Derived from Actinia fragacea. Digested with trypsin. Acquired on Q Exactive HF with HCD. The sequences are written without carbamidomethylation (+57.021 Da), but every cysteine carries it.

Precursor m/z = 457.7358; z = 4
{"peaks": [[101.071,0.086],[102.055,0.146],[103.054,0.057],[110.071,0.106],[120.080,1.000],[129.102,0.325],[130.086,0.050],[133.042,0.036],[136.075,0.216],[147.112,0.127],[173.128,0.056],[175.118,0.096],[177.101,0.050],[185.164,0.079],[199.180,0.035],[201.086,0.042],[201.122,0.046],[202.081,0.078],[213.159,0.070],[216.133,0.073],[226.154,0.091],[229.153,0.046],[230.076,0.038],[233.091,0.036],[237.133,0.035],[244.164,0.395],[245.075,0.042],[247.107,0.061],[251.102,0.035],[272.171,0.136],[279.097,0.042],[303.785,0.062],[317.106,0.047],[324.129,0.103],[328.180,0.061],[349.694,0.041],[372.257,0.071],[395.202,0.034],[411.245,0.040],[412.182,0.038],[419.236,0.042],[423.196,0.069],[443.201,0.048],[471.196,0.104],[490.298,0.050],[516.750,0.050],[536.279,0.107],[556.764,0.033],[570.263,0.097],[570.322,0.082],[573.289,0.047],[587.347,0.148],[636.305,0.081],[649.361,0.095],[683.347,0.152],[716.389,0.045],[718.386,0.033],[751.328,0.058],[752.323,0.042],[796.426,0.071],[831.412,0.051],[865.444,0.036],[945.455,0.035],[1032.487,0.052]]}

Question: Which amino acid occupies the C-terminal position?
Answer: Lysine, symbol K.

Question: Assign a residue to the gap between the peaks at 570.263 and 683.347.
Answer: That is a gap of 113.084, so it matches leucine or isoleucine (L/I) (residue mass 113.084).

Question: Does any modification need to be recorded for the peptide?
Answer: None.

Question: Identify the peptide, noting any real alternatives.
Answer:
#1 FGEHVLLSNDEQSKPK: 0.99

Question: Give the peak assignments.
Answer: 120.080 is F immonium, 244.164 is y2, 129.102 is y1-H2O, 683.347 is b6, 587.347 is y5, 102.055 is E immonium, 147.112 is y1, 110.071 is H immonium, 471.196 is b4, 324.129 is int. GEH, 570.263 is b5, 226.154 is y2-H2O, 101.071 is Q immonium, 570.322 is y5-NH3, 185.164 is int. VL-CO, 202.081 is int. SN, 216.133 is int. SK, 796.426 is b7, 372.257 is y3, 213.159 is int. VL, 423.196 is int. GEHV, 173.128 is int. LS-CO, 1032.487 is y9, 831.412 is y7, 130.086 is y1-NH3, 516.750 is y9^2, 177.101 is a2, 443.201 is a4, 317.106 is int. SND, 573.289 is y10^2, 201.122 is int. LS, 716.389 is y6, 245.075 is int. DE, 349.694 is y6-H2O^2, 230.076 is int. ND, 865.444 is b8-H2O, 945.455 is y8, 237.133 is int. HV, 556.764 is b10^2